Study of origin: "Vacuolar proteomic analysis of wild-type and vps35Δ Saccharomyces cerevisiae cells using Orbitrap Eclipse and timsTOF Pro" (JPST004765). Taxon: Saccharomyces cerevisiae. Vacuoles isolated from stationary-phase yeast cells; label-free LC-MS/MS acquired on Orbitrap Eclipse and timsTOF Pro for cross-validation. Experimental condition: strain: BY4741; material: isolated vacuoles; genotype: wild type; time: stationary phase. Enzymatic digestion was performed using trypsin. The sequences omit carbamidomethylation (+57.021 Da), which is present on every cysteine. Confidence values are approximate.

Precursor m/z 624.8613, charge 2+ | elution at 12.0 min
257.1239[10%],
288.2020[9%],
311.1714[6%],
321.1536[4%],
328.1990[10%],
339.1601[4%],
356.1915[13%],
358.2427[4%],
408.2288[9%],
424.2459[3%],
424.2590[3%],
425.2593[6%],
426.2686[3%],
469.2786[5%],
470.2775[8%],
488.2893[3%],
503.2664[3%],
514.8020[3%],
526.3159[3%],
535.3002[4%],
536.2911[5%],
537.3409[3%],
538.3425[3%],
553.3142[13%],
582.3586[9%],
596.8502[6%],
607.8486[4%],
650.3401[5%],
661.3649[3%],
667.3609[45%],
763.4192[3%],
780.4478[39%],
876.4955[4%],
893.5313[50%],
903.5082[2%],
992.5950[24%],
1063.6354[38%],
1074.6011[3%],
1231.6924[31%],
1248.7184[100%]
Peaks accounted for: [(1248.7184, "parent+"), (893.5313, "y7+"), (667.3609, "y5+"), (780.4478, "y6+"), (1063.6354, "y9+"), (992.5950, "y8+"), (553.3142, "y4+"), (356.1915, "b4+"), (257.1239, "b3+"), (328.1990, "a4+"), (408.2288, "y3-NH3+"), (582.3586, "b6+"), (288.2020, "y2+"), (425.2593, "y3+"), (650.3401, "y5-NH3+"), (469.2786, "b5+"), (536.2911, "y4-NH3+"), (876.4955, "y7-NH3+"), (339.1601, "b4-NH3+"), (763.4192, "y6-NH3+"), (1074.6011, "b10+"), (488.2893, "y8-NH3++")]
Sequence: GQAVLLNQHIR, 0.99
Molecular formula: C54H93N19O15
Backbone bonds with an ion: 9 of 10
From protein: Dolichyl-phosphate-mannose--protein mannosyltransferase 4 (PMT4, P46971)
Protein positions: 399-409
Precursor neutral mass: 1247.708 Da
Order not fixed by the main ion series: G1-Q2